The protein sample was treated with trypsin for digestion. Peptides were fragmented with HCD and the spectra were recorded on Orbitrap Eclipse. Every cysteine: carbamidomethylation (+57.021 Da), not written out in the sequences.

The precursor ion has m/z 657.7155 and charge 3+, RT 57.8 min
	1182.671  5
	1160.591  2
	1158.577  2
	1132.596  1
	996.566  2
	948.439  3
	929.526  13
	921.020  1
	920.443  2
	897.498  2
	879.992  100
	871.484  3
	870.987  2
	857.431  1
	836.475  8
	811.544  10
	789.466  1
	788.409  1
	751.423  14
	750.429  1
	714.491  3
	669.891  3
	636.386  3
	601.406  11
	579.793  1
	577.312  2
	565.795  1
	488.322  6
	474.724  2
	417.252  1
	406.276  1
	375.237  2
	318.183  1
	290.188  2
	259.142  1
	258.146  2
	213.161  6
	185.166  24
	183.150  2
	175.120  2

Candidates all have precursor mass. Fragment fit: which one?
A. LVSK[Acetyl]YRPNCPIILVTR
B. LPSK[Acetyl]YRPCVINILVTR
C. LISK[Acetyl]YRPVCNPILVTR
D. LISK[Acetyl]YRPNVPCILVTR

LVSK[Acetyl]YRPNCPIILVTR, choice A. A count of matched b and y ions gives 16 for A, 5 for B, 5 for C and 5 for D.

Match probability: 99%
Peak labels:
| m/z | ion |
|---|---|
| 175.12 | y1 +R |
| 375.24 | y3 +VT |
| 488.32 | y4 +L |
| 601.41 | y5 +I |
| 714.49 | y6 +I |
| 811.54 | y7 +P |
| 406.28 | y7 2+ |
| 1182.67 | y10 +PNC |
| 669.89 | y11 2+ +R |
| 751.42 | y12 2+ +Y |
| 836.48 | y13 2+ +K[Acetyl] |
| 879.99 | y14 2+ +S |
| 929.53 | y15 2+ +V |
| 213.16 | b2 +LV |
| 789.47 | b6 |
| 1160.59 | b9 +PNC |
| 259.14 | y2-NH3 |
| 870.99 | y14-H2O 2+ |
| 871.48 | y14-NH3 2+ |
| 921.02 | y15-NH3 2+ |
| 185.17 | a2 |
| 1132.60 | a9 |
| 258.15 | internal SK[Acetyl] |
| 577.31 | internal SK[Acetyl]YR |